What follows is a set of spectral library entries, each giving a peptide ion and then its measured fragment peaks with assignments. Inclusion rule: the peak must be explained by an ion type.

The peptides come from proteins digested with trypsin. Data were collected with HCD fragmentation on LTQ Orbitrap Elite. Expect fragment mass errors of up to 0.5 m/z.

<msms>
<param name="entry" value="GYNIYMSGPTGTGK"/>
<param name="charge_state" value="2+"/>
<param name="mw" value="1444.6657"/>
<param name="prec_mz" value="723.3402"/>
<mz_values>136.10 147.09 187.11 193.04 204.20 221.08 305.23 307.10 335.17 362.21 420.23 448.22 463.28 560.32 561.34 611.28 617.41 618.40 704.42 705.34 714.59 817.47 835.46 836.48 980.51 981.63 998.59 999.51 1111.69 1112.67</mz_values>
<intensity_values>14 9 7 38 6 25 9 9 81 13 14 14 4 18 5 6 36 8 55 15 12 8 58 21 12 6 100 43 13 8</intensity_values>
<annotation>"imm. Y" "y1" "y2-NH3" "a2" "y2" "b2" "y3" "a3" "b3" "y4" "a4" "b4" "y5" "y6" "y6 13C" "b5" "y7" "y7 13C" "y8" "y8 13C" "prec-H2O(2+)" "y9-H2O" "y9" "y9 13C" "y10-H2O" "y10-H2O 13C" "y10" "y10 13C" "y11" "y11 13C"</annotation>
</msms>
Match probability: 0.99

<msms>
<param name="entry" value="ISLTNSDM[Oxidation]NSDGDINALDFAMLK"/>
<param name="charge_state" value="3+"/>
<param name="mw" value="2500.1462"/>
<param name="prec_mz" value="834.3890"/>
<mz_values>173.20 201.15 242.19 260.22 296.23 391.20 415.22 462.25 501.36 529.34 609.37 616.39 724.36 731.49 755.50 837.51 838.46 908.57 909.64 1022.59 1023.52 1047.03 1194.53 1307.74 1366.65 1367.59 1422.86</mz_values>
<intensity_values>10 20 9 17 17 18 22 17 11 15 29 11 58 22 10 75 45 63 27 100 69 15 9 11 44 23 17</intensity_values>
<annotation>"a2" "b2" "y2-H2O" "y2" "b3-H2O" "y3" "b4" "y4" "a5" "b5" "y5" "b6" "y6" "b7 or b14-H2O(2+)" "y14(2+)" "y7" "y7 13C" "y8" "y8 13C" "y9" "y9 13C" "b20-H2O(2+)" "b11" "y12" "b13" "b13 13C" "y13"</annotation>
</msms>
Match probability: 0.99